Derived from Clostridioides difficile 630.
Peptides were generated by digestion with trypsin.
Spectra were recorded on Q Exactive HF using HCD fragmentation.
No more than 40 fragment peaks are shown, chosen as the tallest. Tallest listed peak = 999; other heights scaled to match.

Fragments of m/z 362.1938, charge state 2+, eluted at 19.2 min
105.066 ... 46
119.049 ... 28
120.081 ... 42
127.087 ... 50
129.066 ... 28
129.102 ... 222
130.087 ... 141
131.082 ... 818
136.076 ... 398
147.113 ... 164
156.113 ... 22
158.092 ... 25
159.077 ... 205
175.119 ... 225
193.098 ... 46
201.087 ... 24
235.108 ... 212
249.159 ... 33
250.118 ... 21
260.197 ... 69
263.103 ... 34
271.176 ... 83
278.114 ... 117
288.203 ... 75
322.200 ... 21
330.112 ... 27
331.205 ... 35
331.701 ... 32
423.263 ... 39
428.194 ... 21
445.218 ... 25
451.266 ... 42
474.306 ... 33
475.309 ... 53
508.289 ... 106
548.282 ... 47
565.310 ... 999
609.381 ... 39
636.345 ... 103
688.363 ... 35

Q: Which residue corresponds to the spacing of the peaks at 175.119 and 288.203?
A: The gap amounts to 113.084; the matching residue is leucine or isoleucine (L/I) at residue mass 113.084.

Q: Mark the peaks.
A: 175.119: y1 +R | 288.203: y2 +I | 451.266: y3 +Y | 508.289: y4 +G | 565.310: y5 +G | 636.345: y6 +A | 159.077: b2 +SA | 158.092: y1-NH3 | 271.176: y2-NH3 | 548.282: y5-NH3 | 131.082: a2 | 129.066: int. AG | 278.114: int. GGY | 136.076: immonium Y

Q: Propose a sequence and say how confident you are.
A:
1. SAGGYIR 99%

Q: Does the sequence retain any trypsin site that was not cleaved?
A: No.